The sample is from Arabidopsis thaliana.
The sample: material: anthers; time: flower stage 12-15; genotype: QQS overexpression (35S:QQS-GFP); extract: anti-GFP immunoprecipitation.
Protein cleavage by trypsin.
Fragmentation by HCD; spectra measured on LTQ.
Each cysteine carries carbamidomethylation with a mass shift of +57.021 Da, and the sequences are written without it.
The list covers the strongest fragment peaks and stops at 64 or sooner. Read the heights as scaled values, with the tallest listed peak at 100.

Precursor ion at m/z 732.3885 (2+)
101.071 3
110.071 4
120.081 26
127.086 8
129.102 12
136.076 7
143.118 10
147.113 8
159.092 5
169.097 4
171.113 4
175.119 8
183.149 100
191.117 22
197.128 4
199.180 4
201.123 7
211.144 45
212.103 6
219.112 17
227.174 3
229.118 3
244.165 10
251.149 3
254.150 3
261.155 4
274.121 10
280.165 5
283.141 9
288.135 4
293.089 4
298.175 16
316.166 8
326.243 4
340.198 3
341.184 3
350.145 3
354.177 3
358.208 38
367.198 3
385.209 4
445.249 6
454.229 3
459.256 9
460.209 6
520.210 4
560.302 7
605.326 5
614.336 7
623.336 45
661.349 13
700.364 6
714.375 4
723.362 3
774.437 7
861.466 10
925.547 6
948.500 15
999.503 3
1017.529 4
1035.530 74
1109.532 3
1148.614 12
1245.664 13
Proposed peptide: FAPISSSLTTTPNK (secure)
PTMs: none
Elemental formula: C65H106N16O22
Protein: Myrosinase-binding protein 1 (MBP1, O65187)
Precursor neutral mass: 1462.762 Da
Order not fixed by the main ion series: F1-A2
Peaks accounted for: {"120.081": "F immonium", "129.102": "y1-18", "147.113": "y1", "169.097": "int(AP)", "183.149": "int(PI-28)", "191.117": "a2", "201.123": "int(IS)", "211.144": "int(PI)", "212.103": "int(PN)", "219.112": "b2", "261.155": "y2", "280.165": "int(PIS-18)", "298.175": "int(PIS)", "316.166": "b3", "340.198": "y3-18", "341.184": "y3-17", "358.208": "y3", "385.209": "int(PISS)", "459.256": "y4", "560.302": "y5", "614.336": "y12-18^2", "623.336": "y12^2", "661.349": "y6", "774.437": "y7", "861.466": "y8", "948.500": "y9", "1017.529": "y10-18", "1035.530": "y10", "1148.614": "y11", "1245.664": "y12"}